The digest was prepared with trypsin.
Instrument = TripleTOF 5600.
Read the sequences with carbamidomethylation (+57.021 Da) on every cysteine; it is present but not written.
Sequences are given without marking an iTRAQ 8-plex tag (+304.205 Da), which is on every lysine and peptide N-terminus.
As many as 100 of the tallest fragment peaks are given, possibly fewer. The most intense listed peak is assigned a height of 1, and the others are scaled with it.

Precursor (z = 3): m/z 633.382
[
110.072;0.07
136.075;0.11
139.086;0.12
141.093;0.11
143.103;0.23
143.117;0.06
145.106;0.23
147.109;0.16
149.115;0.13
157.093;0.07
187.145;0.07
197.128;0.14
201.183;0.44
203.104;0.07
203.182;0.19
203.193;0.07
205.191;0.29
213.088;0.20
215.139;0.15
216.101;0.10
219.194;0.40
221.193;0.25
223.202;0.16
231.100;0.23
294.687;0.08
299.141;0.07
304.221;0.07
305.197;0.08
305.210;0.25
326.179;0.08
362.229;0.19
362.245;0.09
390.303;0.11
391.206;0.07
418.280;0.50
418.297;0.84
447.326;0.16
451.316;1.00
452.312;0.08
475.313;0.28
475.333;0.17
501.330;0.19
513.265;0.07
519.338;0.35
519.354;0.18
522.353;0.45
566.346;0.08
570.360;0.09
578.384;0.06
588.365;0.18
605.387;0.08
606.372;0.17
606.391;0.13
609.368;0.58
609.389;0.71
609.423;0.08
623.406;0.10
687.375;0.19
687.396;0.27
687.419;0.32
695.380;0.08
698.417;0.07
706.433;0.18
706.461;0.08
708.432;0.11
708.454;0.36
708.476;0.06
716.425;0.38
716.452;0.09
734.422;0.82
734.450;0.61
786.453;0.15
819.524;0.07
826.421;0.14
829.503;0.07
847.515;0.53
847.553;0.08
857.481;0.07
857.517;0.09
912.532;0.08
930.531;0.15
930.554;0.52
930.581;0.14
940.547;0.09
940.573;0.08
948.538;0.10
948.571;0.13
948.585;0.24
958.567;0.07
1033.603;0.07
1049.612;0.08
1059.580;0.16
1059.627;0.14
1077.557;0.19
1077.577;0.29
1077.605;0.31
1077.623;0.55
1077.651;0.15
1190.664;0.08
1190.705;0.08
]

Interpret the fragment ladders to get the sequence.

The precursor ion (m/z 633.382, charge 3+) has a neutral mass of 1897.124 Da.

y ions: C-terminus first, starting mass water plus a proton (19.018):
y1 451.316: +432.298 = K(+304.21)
y2 522.353: +71.037 = A
y3 609.389: +87.036 = S
y4 708.454: +99.065 = V
Taking the last y ion from MH+ leaves 1189.68 = a gap (residues unknown)

Series: b; read from: N-terminus; start: a proton (1.007):
b1 418.297: +417.290 = L/I with the terminal +304.21
b2 519.338: +101.041 = T
b3 606.372: +87.034 = S
b4 734.422: +128.050 = Q
b5 847.515: +113.093 = L/I
b6 948.571: +101.056 = T
b7 1077.605: +129.034 = E
b8 1190.705: +113.100 = L/I

The peptide comes out as LTSQITEIVSAK, calculated mass 1897.135 Da. Note that the steps do not separate L from I.

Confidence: 0.99
Fragment assignments:
451.316,y1
522.353,y2
609.389,y3
305.197,y3(2+)
708.454,y4
418.297,b1
519.338,b2
606.372,b3
734.422,b4
847.515,b5
948.571,b6
1077.605,b7
1190.705,b8
1033.603,y7-H2O
501.330,b2-H2O
588.365,b3-H2O
716.425,b4-H2O
829.503,b5-H2O
930.554,b6-H2O
1059.580,b7-H2O
390.303,a1
578.384,a3
706.433,a4
819.524,a5
1049.612,a7
305.210,intact tag